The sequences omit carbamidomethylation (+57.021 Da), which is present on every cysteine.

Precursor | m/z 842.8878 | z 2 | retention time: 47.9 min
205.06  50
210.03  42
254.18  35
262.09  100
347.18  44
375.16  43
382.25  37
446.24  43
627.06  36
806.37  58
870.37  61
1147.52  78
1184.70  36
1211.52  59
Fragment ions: 205.06 is b2 | 262.09 is b3 | 347.18 is y3-H2O | 806.37 is y7-CH4SO | 870.37 is y7 | 1211.52 is y10
Suggested sequence: GM[+15.9949]GLVNNIFNDEAM[+15.9949]K
P(correct): 0.90
PTMs: oxidation on M2 and oxidation on M14
Calculated mass: 1683.7596 Da
Mass error: +0.8 ppm
Matched intensity: 51%

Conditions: Digestion of the proteins employed trypsin. The mass spectrometer used was Q Exactive, with HCD as the fragmentation method.